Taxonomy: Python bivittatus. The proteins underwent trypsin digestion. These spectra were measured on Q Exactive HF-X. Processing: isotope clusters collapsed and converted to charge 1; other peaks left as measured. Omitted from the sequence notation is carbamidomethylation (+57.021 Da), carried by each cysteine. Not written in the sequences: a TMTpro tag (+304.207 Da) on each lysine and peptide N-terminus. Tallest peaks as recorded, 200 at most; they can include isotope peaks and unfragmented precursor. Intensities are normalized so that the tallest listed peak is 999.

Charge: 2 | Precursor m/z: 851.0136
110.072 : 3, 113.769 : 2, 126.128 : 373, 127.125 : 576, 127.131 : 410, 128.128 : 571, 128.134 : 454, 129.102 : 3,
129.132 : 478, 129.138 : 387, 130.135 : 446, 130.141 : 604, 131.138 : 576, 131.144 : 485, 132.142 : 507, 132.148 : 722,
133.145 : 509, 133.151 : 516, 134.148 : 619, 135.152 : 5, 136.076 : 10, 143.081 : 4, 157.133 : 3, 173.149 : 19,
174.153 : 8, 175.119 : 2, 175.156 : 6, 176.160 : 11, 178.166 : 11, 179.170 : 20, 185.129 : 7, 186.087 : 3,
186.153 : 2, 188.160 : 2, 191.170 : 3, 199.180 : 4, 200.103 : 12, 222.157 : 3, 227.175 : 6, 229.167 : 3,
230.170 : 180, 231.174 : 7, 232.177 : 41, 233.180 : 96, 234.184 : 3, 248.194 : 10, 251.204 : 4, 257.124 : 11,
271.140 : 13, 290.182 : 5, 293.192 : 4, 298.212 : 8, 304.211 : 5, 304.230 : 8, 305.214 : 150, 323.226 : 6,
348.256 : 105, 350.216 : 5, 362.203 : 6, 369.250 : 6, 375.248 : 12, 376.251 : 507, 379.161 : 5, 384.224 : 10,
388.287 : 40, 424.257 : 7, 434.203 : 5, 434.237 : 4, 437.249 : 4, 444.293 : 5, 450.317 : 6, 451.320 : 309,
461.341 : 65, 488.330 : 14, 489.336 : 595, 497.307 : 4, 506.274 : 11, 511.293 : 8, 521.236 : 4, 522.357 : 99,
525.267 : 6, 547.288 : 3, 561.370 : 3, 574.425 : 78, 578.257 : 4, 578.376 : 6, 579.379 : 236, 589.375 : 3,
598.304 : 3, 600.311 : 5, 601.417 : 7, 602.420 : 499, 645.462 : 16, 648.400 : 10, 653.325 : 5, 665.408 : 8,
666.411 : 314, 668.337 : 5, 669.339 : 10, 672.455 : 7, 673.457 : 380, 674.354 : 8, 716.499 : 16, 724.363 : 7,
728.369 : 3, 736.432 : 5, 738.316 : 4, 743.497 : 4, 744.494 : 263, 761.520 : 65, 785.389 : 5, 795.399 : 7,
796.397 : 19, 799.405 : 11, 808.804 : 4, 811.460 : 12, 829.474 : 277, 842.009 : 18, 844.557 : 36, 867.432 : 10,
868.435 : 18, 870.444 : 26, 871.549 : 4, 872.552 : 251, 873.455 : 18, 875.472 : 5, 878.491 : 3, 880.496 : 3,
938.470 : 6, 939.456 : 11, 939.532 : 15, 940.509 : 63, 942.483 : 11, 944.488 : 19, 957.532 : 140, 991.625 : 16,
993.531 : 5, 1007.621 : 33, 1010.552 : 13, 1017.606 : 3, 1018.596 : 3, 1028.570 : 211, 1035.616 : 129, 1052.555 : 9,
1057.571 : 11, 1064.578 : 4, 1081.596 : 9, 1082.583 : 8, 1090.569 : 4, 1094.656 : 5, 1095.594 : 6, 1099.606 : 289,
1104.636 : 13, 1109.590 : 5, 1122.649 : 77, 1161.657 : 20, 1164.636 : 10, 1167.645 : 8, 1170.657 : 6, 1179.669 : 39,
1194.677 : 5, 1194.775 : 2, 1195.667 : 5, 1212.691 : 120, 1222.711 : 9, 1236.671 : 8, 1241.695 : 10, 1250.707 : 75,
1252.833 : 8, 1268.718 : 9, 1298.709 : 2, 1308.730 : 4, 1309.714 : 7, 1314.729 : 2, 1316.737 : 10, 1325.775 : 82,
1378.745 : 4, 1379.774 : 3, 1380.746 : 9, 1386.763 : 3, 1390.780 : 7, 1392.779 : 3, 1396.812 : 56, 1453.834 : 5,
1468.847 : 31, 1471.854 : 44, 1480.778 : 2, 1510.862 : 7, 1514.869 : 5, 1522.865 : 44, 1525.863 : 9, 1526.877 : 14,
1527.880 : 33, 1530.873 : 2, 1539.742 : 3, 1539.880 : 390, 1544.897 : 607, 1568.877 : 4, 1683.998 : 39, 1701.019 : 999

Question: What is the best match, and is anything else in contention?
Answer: ALIAAQYSGAK (99%)

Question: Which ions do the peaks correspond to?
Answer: 126.13: reporter ion | 127.13: reporter ion | 127.13: reporter ion | 128.13: reporter ion | 128.13: reporter ion | 129.13: reporter ion | 129.14: reporter ion | 130.14: reporter ion | 130.14: reporter ion | 131.14: reporter ion | 131.14: reporter ion | 132.14: reporter ion | 132.15: reporter ion | 133.15: reporter ion | 133.15: reporter ion | 134.15: reporter ion | 135.15: reporter ion | 136.08: Y immonium | 143.08: int(AA) | 157.13: int(IA-CO) | 185.13: int(IA) | 199.18: int(LI-CO) | 200.10: int(AQ) | 227.18: int(LI) | 271.14: int(AAQ) | 298.21: int(LIA) | 305.21: intact tag | 348.26: a1 | 369.25: int(LIAA) | 376.25: b1 | 379.16: int(QYS) | 384.22: int(IAAQ) | 434.20: int(AAQY) | 451.32: y1 | 461.34: a2 | 489.34: b2 | 506.27: y7-NH3^2 | 522.36: y2 | 561.37: y3-H2O | 574.43: a3 | 579.38: y3 | 602.42: b3 | 645.46: a4 | 648.40: y4-H2O | 666.41: y4 | 673.46: b4 | 716.50: a5 | 744.49: b5 | 811.46: y5-H2O | 829.47: y5 | 842.01: precursor-H2O^2 | 844.56: a6 | 872.55: b6 | 940.51: y6-NH3 | 957.53: y6 | 1007.62: a7 | 1010.55: y7-H2O | 1017.61: b7-H2O | 1018.60: b7-NH3 | 1028.57: y7 | 1035.62: b7 | 1081.60: y8-H2O | 1082.58: y8-NH3 | 1094.66: a8 | 1099.61: y8 | 1104.64: b8-H2O | 1122.65: b8 | 1161.66: b9-H2O | 1179.67: b9 | 1194.68: y9-H2O | 1212.69: y9 | 1222.71: a10 | 1250.71: b10 | 1325.78: y10 | 1701.02: precursor

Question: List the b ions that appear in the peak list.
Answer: b1, b2, b3, b4, b5, b6, b7, b8, b9 and b10.